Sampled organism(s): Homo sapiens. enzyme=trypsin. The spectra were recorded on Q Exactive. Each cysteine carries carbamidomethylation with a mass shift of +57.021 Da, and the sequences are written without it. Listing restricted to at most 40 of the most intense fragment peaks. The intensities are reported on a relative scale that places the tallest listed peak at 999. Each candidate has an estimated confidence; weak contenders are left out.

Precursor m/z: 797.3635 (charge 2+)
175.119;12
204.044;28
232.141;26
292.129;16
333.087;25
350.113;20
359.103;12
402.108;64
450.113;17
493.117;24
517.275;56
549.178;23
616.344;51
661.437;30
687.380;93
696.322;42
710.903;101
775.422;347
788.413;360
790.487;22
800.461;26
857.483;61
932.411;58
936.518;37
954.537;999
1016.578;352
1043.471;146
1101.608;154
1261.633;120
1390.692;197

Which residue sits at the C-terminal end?
Arginine, written R.

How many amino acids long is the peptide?
Its length is 14 residues.

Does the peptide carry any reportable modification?
Yes, it bears carbamylation on the N-terminus.

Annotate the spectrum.
m/z 175.119: y1 +R
m/z 232.141: y2 +G
m/z 517.275: y5 +GLD
m/z 616.344: y6 +V
m/z 687.380: y7 +A
m/z 800.461: y8 +L
m/z 857.483: y9 +G
m/z 954.537: y10 +P
m/z 1101.608: y11 +F
m/z 1261.633: y12 +C
m/z 1390.692: y13 +E
m/z 204.044: b1 +(carb)-C
m/z 333.087: b2 +E
m/z 493.117: b3 +C

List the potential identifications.
(carb)-CECFPGLAVGLDGR 0.90

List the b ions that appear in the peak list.
b1, b2 and b3.

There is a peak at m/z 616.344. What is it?
Peak m/z 616.344 -> y6: the last 6 residues (VGLDGR), charge 1+.

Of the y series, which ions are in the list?
y1, y2, y5, y6, y7, y8, y9, y10, y11, y12 and y13.